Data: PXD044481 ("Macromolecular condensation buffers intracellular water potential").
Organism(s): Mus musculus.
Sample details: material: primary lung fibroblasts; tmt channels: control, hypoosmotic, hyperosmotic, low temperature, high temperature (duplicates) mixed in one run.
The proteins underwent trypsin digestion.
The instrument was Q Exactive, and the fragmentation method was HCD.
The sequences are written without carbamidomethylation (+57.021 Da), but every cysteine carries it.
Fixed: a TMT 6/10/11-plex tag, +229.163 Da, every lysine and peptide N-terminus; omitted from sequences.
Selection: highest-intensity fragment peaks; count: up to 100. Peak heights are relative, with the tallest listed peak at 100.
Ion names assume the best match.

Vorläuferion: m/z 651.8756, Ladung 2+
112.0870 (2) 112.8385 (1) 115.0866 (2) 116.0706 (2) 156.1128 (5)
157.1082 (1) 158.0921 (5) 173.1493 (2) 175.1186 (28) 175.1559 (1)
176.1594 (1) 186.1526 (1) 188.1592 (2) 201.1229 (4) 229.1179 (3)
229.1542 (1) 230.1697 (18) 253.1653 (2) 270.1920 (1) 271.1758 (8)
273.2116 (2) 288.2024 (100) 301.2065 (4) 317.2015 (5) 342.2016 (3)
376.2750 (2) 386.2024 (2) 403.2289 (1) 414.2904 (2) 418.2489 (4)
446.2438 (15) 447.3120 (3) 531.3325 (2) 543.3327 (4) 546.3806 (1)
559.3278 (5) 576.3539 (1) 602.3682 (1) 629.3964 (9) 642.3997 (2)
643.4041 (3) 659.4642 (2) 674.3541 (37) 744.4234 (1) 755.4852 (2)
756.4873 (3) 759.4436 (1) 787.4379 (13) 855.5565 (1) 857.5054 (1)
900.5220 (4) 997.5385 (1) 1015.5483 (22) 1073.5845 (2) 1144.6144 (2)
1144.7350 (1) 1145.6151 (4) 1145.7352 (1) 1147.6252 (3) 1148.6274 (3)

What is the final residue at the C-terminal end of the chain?
R, arginine.

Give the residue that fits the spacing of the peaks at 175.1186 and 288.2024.
The two peaks differ by 113.0838; this matches leucine or isoleucine (L/I), residue mass 113.0841.

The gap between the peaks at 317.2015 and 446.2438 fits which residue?
Gap 129.0423: glutamate (E), residue mass 129.0426.

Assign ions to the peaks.
y2 = 288.20, b4 = 674.35, y1 = 175.12, b7 = 1015.55, tag ion = 230.17, b2 = 446.24, b5 = 787.44, y5 = 629.40, y2-NH3 = 271.18, b1 = 317.20, y1-NH3 = 158.09, b3 = 559.33, a2 = 418.25, b6 = 900.52, internal ID-CO = 201.12, internal ID = 229.12, internal IDL = 342.20, a3 = 531.33, Imm-R-NH3 = 112.09, y3-NH3 = 386.20, y7 = 857.51, y2-H2O = 270.19, a5 = 759.44, b7-H2O = 997.54, y3 = 403.23, y1-H2O = 157.11, y6 = 744.42

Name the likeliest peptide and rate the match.
  SEIDLLDIR | 90%
  SELDLLDIR | 5%
Likely interfering peptide: ALEVLVAK, charge 2, m/z 650.93; its peaks: y1 = 376.28, b2 = 414.29, y2 = 447.31, b3 = 543.33, y3 = 546.38, b4 = 642.40, y4 = 659.46, b5 = 755.49